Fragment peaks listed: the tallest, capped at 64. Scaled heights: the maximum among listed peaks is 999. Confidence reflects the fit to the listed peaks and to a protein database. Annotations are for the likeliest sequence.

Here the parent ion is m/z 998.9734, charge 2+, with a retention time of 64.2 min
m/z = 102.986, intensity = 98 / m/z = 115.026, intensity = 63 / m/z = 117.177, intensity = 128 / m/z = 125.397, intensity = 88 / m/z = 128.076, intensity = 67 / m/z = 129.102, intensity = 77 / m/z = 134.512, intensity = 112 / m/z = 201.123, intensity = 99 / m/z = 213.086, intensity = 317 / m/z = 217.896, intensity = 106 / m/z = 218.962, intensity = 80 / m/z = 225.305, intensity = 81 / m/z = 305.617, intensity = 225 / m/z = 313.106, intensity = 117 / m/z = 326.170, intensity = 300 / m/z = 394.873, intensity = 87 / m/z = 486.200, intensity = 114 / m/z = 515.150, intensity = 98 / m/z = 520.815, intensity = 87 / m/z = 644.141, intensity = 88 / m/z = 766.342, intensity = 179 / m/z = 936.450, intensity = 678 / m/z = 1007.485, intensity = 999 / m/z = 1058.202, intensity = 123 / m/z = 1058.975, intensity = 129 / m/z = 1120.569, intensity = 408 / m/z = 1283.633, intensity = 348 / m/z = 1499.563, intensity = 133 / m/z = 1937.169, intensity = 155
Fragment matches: 201.12 a2 | 213.09 internal-PD | 326.17 b3 | 486.20 internal-PDLC(cam) | 766.34 y6 | 936.45 y7 | 1007.49 y8 | 1120.57 y9 | 1283.63 y10
Assignment: DLPDLC(cam)YLAK(ac)ENSNFR (confidence 85%)
Modified residues: carbamidomethylation on C6 and acetylation on K10; Formula: C87H133N23O29S; Calculated monoisotopic mass: 1995.9360 Da; Precursor error: -1.9 ppm; Cleavages seen: 6 of 15; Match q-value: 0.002; Protein match: Titin (Ttn, A2ASS6); Protein positions: 21775-21790

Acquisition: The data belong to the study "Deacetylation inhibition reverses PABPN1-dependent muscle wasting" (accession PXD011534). Derived from Mus musculus. The study asks how reduced PABPN1 levels cause muscle wasting by comparing proteome and acetylome of mouse muscles expressing shRNA against PABPN1 with control muscles. Acetylated peptides were enriched with anti-acetyl-lysine beads and analysed alongside total proteomes. Conditions of this sample: genotype: PABPN1 knockdown (shRNA); extract: acetyl-lysine peptide enrichment. Protease used: trypsin. The measurements were made on Q Exactive.